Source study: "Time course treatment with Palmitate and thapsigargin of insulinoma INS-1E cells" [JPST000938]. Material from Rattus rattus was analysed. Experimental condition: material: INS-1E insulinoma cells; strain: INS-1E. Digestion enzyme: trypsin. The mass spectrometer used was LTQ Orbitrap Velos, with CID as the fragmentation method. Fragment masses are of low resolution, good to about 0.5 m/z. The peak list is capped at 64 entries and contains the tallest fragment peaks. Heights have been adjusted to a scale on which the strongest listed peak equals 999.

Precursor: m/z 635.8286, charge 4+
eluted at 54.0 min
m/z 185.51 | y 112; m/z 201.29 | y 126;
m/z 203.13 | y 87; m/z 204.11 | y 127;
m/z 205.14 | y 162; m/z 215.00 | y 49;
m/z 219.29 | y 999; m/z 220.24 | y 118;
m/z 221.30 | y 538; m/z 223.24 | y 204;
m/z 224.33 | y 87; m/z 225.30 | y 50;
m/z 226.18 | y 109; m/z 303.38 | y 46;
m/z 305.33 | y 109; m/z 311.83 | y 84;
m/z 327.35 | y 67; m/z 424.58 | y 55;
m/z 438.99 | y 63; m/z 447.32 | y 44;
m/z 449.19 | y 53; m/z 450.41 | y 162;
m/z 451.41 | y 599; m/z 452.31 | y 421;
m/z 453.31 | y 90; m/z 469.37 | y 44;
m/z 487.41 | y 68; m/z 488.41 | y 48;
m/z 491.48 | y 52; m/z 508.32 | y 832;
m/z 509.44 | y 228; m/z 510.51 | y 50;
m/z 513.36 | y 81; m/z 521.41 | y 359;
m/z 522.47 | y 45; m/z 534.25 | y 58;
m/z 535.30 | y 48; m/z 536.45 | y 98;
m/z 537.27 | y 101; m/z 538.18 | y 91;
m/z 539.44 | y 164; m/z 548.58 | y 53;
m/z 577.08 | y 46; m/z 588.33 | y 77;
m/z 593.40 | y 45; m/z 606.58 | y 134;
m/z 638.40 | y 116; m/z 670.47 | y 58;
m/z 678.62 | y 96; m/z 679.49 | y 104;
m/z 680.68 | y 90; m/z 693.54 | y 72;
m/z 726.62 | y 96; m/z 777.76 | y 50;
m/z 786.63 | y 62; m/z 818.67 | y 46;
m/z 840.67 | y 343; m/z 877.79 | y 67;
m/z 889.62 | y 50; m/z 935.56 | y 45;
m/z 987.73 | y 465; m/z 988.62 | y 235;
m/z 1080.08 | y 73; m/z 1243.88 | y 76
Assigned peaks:
y(1): 451.41
y(1)^2: 226.18
y(2): 508.32
y(4): 678.62
b(2): 539.44
b(4): 693.54
b(5): 840.67
b(6): 987.73
y(2)-NH3: 491.48
b(2)-H2O: 521.41
y(2)+i: 509.44
b(2)-H2O+i: 522.47
b(6)+i: 988.62
Shortlist:
#1 (itraq8)-FSPGFFPGTGDM(ox)SDVGLGK(itraq8) [98%]
Modified residues: an iTRAQ 8-plex tag on the N-terminus, oxidation on M12 and an iTRAQ 8-plex tag on K19
Molecular formula: C101[13C]14H174N26[15N]2O34S
Monoisotopic mass: 2539.2878 Da
Mass error: -1.0 ppm
Matched intensity: 38%
Protein: Histone deacetylase 8 (Hdac8, B1WC68)
Observed mass: 2539.285 Da